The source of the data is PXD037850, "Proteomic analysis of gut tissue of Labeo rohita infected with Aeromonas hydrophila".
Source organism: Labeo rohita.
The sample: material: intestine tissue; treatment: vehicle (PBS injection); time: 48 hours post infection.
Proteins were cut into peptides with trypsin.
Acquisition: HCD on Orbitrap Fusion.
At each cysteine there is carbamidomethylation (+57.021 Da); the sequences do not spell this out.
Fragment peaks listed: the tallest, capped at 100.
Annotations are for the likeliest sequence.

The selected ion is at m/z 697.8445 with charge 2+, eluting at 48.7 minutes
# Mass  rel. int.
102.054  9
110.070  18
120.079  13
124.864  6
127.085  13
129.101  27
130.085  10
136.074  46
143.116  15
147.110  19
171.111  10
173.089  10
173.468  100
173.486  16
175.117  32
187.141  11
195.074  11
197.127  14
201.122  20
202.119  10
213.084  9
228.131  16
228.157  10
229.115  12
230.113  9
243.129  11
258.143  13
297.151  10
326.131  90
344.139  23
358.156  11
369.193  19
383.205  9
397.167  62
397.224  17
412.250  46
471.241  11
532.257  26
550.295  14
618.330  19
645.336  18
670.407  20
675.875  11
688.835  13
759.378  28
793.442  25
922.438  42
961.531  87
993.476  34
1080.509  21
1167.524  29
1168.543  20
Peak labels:
ion	m/z
imm H	110.070
imm Y	136.074
y1	175.117
b3	228.131
internal-GLS	258.143
b4-H2O	297.151
y3	369.193
y4	532.257
y5	645.336
precursor-H2O^2	688.835
y6	759.378
y7	922.438
y8	993.476
y9	1080.509
Suggested sequence: GGLSSAYNLYGHR
P(correct): 0.99
Modified residues: none; Molecular formula: C61H91N19O19; Mass error: +0.4 ppm; Intensity explained: 28%; Measured neutral mass: 1393.674 Da; Order not shown by the fragments: G1-L3, G11-H12